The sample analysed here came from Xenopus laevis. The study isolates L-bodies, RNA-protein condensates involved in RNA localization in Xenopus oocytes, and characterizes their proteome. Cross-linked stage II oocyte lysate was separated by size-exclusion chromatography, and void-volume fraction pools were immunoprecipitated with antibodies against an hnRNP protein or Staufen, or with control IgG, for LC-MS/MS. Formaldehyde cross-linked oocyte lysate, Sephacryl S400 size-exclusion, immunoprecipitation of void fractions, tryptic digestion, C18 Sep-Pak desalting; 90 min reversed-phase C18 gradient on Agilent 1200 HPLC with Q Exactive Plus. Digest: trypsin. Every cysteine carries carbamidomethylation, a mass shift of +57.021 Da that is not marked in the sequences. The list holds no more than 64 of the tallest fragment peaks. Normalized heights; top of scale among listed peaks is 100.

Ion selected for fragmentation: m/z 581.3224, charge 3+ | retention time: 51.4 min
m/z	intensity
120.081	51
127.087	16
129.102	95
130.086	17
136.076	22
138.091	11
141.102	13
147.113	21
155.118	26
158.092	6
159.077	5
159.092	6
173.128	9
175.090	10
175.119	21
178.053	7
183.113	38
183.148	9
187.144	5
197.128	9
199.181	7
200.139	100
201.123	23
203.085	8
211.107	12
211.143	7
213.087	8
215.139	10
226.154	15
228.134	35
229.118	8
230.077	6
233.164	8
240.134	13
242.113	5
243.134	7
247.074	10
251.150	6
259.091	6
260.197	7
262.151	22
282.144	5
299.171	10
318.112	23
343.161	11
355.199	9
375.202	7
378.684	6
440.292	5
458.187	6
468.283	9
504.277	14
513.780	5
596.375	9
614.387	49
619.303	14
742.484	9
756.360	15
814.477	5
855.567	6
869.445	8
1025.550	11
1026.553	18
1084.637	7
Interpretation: NLAMDINDLKPGSLLK
How sure: 99%
Mods: none | Calculated mass: 1740.9444 Da | Bonds covered: 9 of 15 | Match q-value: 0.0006 | Residues the ladder does not order: N1-L2, M4-I6, N7-D8, P11-S13
Peak identities: 129.102 y1-H2O, 130.086 y1-NH3, 147.113 y1, 187.144 y3++, 200.139 a2, 211.107 b2-NH3, 228.134 b2, 242.113 internal-PGS, 260.197 y2, 282.144 b3-NH3, 299.171 b3, 318.112 internal-AMD, 343.161 internal-DIN, 355.199 internal-PGSL, 458.187 internal-DIND, 468.283 internal-PGSLL, 596.375 y6-H2O, 614.387 y6, 742.484 y7, 855.567 y8, 1084.637 y10